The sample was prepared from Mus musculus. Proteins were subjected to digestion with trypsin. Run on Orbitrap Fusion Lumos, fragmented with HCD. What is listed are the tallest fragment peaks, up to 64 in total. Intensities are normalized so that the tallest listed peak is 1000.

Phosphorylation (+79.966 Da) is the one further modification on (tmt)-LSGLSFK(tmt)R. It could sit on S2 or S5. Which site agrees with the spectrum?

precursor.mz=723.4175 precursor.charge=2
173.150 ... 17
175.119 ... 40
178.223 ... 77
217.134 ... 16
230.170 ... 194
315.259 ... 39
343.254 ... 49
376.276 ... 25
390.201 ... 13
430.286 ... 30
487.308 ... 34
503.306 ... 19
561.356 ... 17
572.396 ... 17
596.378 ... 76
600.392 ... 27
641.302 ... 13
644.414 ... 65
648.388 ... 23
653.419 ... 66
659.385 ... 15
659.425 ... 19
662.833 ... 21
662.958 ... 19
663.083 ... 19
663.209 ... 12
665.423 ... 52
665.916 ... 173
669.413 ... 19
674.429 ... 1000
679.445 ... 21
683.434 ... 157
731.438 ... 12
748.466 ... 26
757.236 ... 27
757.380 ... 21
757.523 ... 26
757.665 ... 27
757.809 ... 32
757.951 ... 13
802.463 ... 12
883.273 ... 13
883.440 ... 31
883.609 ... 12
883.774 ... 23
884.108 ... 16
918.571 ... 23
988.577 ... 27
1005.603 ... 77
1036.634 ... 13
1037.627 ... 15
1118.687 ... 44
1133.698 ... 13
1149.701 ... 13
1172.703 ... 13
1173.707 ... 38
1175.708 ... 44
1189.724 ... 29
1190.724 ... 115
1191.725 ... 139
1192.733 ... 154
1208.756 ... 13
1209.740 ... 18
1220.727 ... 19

So it is S5: (tmt)-LSGLS(ph)FK(tmt)R. b2 at 430.286, b3 at 487.308 and b4 at 600.392 will fit S5 but will not fit S2.

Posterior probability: 0.99
Identified fragments:
175.119,y1 +R
679.445,y3 +FK(tmt)
343.254,b1 +(tmt)-L
430.286,b2 +S
487.308,b3 +G
600.392,b4 +L
748.466,y4-H3PO4
918.571,y6-H3PO4
1005.603,y7-H3PO4
503.306,y7-H3PO4++
669.413,b5-H3PO4
315.259,a1
572.396,a4
674.429,precursor-H3PO4++
230.170,tag ion